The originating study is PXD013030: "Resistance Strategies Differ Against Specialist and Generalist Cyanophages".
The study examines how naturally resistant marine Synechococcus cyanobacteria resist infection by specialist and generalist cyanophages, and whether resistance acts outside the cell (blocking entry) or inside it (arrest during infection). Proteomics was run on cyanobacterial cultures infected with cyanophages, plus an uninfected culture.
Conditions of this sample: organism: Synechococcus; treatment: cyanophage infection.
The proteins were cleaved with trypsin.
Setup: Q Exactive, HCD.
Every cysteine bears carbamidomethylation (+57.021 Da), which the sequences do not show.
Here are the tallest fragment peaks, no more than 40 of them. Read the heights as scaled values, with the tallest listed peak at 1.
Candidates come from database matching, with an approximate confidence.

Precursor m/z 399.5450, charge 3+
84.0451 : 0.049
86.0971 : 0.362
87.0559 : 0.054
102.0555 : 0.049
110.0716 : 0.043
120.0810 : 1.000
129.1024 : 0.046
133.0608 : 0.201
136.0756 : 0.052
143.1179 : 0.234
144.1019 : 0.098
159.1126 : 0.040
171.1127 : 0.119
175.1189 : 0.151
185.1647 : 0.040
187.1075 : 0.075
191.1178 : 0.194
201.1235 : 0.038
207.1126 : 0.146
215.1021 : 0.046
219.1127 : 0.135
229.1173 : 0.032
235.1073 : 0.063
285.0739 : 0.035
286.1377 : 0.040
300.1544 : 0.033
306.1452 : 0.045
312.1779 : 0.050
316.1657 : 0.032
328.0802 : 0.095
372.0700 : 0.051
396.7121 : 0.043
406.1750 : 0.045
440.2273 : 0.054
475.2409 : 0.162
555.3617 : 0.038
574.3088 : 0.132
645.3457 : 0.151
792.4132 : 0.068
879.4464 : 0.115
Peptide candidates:
1. FSVAFAVYHR, 99%
Elemental formula: C58H81N15O13
Mass error: -0.5 ppm
Matched intensity: 65%
Bond coverage: 7 of 9
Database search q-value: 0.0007
Observed mass: 1195.613 Da
Stretches of unproven order: F1-S2, V3-A4
Explained peaks: 110.0716 imm H, 120.0810 imm F, 136.0756 imm Y, 143.1179 VA-CO internal, 159.1126 SV-CO internal, 171.1127 VA internal, 175.1189 y1, 187.1075 SV internal, 191.1178 AF-CO internal, 207.1126 a2, 219.1127 AF internal, 235.1073 b2, 312.1779 y2, 316.1657 b3-H2O, 396.7121 y6++, 475.2409 y3, 574.3088 y4, 645.3457 y5, 792.4132 y6